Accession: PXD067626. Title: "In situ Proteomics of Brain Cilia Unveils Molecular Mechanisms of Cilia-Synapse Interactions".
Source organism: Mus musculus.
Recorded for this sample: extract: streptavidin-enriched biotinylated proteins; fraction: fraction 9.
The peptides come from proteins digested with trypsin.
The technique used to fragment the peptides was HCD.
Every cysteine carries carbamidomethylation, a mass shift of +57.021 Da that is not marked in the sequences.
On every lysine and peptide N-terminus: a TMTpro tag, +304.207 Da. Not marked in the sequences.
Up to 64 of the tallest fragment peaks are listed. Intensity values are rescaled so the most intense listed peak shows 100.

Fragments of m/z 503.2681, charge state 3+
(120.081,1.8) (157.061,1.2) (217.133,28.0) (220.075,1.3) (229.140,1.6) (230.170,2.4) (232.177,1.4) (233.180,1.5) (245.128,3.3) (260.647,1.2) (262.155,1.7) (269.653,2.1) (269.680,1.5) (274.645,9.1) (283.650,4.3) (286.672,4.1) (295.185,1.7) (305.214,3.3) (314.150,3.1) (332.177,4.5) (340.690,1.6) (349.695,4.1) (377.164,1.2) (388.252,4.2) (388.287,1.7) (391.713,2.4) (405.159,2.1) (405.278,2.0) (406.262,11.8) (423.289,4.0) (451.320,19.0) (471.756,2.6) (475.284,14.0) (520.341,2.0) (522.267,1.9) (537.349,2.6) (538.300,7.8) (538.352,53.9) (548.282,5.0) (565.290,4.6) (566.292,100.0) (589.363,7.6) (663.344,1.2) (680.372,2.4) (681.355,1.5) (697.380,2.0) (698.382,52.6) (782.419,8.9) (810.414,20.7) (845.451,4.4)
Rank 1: TCPFCSK
ID confidence: 0.99
Modified residues: only the fixed ones
Formula: C53[13C]14H108N12[15N]4O18S2
Monoisotopic mass: 1506.7820 Da
Error: +0.3 ppm
Matched intensity: 79%
Bonds covered: 6 of 6
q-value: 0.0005
Protein: Prostaglandin E synthase 2 (Ptges2, Q8BWM0)
Order not fixed by the main ion series: none
Explained peaks:
566.292 b2
538.352 y2
698.382 y3
217.133 int. PF-28
810.414 b4
451.320 y1
406.262 b1
782.419 a4
538.300 a2
548.282 b2-18
845.451 y4
349.695 y3^2
305.214 tag ion
245.128 int. PF
471.756 y5^2
680.372 y3-18
405.159 int. CPF
520.341 y2-18
120.081 F immonium
340.690 y3-18^2
269.680 y2^2
681.355 y3-17
663.344 b3